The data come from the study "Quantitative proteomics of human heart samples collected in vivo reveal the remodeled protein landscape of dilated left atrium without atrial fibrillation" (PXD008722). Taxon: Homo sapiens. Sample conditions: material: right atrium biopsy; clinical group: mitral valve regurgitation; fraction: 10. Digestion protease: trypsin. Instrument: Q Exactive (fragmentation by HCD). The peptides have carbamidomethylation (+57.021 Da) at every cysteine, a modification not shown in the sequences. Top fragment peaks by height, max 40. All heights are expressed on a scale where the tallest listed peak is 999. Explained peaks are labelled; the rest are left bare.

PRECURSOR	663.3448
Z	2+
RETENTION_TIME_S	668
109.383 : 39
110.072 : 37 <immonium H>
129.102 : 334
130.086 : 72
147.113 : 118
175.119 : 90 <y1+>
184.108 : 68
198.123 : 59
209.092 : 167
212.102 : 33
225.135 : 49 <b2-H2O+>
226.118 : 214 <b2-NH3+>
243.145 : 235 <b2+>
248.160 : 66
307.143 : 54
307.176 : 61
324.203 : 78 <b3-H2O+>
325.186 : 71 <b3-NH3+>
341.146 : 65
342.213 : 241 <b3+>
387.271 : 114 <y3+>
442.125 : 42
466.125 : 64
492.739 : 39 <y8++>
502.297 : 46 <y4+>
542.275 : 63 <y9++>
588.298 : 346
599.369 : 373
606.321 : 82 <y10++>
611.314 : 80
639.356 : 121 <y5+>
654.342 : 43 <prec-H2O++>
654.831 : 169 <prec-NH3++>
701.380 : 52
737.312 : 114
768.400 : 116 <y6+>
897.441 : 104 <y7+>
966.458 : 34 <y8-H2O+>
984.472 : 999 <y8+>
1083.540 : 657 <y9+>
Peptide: NKVSEEHDVLR, 0.99
Formula: C55H92N18O20 | Monoisotopic mass: 1324.6735 Da | Source protein: Hematopoietic lineage cell-specific protein (HCLS1, P14317) | Observed mass: 1324.675 Da | Stretches of unproven order: V9-L10